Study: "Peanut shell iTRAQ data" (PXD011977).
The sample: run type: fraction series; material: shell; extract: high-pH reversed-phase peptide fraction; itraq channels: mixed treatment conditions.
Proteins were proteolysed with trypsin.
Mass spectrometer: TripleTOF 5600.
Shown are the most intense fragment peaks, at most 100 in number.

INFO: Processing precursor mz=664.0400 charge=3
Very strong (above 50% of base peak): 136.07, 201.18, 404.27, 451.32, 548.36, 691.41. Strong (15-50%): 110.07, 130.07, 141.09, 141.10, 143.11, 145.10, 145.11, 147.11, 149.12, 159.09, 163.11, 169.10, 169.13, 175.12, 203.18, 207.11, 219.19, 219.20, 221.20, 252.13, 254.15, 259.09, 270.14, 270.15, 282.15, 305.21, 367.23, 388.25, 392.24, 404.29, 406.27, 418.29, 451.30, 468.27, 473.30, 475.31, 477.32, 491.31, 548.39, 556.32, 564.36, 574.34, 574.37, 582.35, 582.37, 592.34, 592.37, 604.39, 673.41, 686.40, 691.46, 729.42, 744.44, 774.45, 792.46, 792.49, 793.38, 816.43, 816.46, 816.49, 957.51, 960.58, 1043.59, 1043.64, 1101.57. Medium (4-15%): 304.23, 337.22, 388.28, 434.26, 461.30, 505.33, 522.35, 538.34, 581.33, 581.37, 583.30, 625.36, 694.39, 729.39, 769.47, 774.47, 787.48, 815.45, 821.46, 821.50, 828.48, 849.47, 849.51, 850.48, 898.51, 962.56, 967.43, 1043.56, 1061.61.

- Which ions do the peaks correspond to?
  252.13,internal-TPA-18
270.14,internal-TPA
305.21,intact tag
404.27,b1
451.32,y1
473.30,b2-18
491.31,b2
564.36,a3
574.34,b3-18
582.35,y2
592.37,b3
673.41,b4-18
691.41,b4
729.42,y3
774.47,b5-18
792.49,b5
816.46,y4
960.58,b7
1043.59,b8-18
1061.61,b8

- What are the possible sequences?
  (+304.21)-VSTVTPATISFMK(+304.21)
Certainty: 0.99